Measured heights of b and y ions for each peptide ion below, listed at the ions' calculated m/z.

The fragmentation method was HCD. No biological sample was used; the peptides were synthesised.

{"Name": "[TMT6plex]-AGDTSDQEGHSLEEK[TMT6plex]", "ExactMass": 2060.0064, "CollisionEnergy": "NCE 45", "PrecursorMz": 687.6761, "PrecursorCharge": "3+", "ions": [[301.2073, 260, "b1"], [358.2288, 150, "b2"], [376.2757, 420, "y1"], [473.2557, 939, "b3"], [505.3183, 360, "y2"], [574.3034, 310, "b4"], [634.3609, 360, "y3"], [661.3354, 250, "b5"], [747.4450, 220, "y4"], [776.3624, 999, "b6"], [834.4770, 320, "y5"], [904.4210, 230, "b7"], [971.5359, 20, "y6"], [1028.5574, 20, "y7"], [1033.4635, 180, "b8"], [1090.4850, 180, "b9"]]}

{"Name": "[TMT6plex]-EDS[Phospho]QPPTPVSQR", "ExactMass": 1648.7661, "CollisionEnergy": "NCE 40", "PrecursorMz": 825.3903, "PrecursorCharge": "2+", "ions": [[175.1190, 699, "y1"], [303.1775, 100, "y2"], [359.2128, 410, "b1"], [390.2096, 170, "y3"], [474.2397, 999, "b2"], [586.3307, 320, "y5"], [784.4312, 230, "y7"], [881.4839, 989, "y8"], [1009.5425, 180, "y9"]]}

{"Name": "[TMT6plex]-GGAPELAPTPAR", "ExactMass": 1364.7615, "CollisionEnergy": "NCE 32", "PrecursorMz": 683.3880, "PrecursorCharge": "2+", "ions": [[175.1190, 460, "y1"], [246.1561, 10, "y2"], [287.1917, 140, "b1"], [343.2088, 180, "y3"], [344.2131, 190, "b2"], [415.2502, 869, "b3"], [444.2565, 20, "y4"], [476.2665, 20, "y9(2+)"], [512.3030, 30, "b4"], [541.3093, 300, "y5"], [612.3464, 200, "y6"], [641.3456, 709, "b5"], [725.4304, 579, "y7"], [754.4297, 450, "b6"], [825.4668, 999, "b7"], [854.4730, 40, "y8"], [922.5195, 30, "b8"], [951.5258, 749, "y9"], [1022.5629, 100, "y10"], [1023.5672, 400, "b9"], [1079.5844, 130, "y11"], [1191.6571, 160, "b11"]]}

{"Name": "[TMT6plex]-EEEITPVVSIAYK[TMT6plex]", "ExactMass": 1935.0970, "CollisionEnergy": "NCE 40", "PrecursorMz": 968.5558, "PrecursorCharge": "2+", "ions": [[359.2128, 230, "b1"], [376.2757, 440, "y1"], [488.2554, 340, "b2"], [539.3391, 270, "y2"], [610.3762, 270, "y3"], [617.2980, 999, "b3"], [723.4603, 90, "y4"], [730.3821, 410, "b4"], [810.4922, 200, "y5"], [831.4297, 400, "b5"], [909.5607, 100, "y6"], [928.4825, 50, "b6"], [1008.6291, 20, "y7"], [1027.5509, 130, "b7"], [1105.6819, 160, "y8"], [1126.6193, 60, "b8"], [1206.7295, 50, "y9"], [1213.6514, 40, "b9"]]}

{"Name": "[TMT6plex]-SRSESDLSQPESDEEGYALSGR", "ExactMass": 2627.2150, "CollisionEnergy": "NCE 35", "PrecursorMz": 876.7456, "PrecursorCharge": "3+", "ions": [[175.1190, 140, "y1"], [232.1404, 50, "y2"], [237.1553, 30, "b2(2+)"], [317.2022, 20, "b1"], [319.1725, 100, "y3"], [345.1926, 60, "b4(2+)"], [388.7086, 30, "b5(2+)"], [432.2565, 100, "y4"], [446.2221, 999, "b6(2+)"], [473.3033, 30, "b2"], [502.7641, 140, "b7(2+)"], [503.2936, 150, "y5"], [546.2802, 190, "b8(2+)"], [610.3094, 350, "b9(2+)"], [658.8358, 20, "b10(2+)"], [666.3569, 70, "y6"], [689.3780, 40, "b4"], [705.3126, 40, "y13(2+)"], [723.3784, 450, "y7"], [766.8731, 20, "b12(2+)"], [776.4100, 30, "b5"], [824.3866, 80, "b13(2+)"], [852.4210, 200, "y8"], [888.9079, 20, "b14(2+)"], [891.4370, 420, "b6"], [953.4292, 30, "b15(2+)"], [981.4636, 360, "y9"], [981.9399, 50, "b16(2+)"], [1004.5210, 90, "b7"], [1091.5530, 190, "b8"], [1096.4906, 140, "y10"], [1183.5226, 390, "y11"], [1219.6116, 220, "b9"], [1227.5590, 20, "b21(2+)"], [1312.5652, 170, "y12"], [1409.6179, 619, "y13"], [1537.6765, 10, "y14"], [1624.7085, 20, "y15"], [1737.7926, 40, "y16"]]}

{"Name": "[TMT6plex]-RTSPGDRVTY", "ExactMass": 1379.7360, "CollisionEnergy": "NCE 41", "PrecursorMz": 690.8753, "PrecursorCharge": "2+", "ions": [[182.0812, 281, "y1"], [283.1288, 239, "y2"], [386.2713, 229, "b1"], [422.2297, 780, "b6(2+)"], [500.2803, 416, "b7(2+)"], [538.2984, 708, "y4"], [549.8145, 104, "b8(2+)"], [600.3383, 208, "b9(2+)"], [807.3995, 260, "y7"], [843.4522, 999, "b6"], [894.4316, 156, "y8"], [995.4792, 416, "y9"]]}

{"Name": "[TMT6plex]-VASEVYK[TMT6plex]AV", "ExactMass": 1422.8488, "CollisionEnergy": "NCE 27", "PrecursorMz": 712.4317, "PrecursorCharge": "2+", "ions": [[329.2386, 679, "b1"], [400.2757, 460, "b2"], [487.3078, 110, "b3"], [546.3813, 210, "y3"], [616.3503, 330, "b4"], [618.3737, 939, "b7(2+)"], [653.8922, 999, "b8(2+)"], [709.4446, 350, "y4"], [715.4188, 400, "b5"], [808.5130, 290, "y5"], [878.4821, 110, "b6"], [1024.5876, 320, "y7"], [1095.6248, 529, "y8"]]}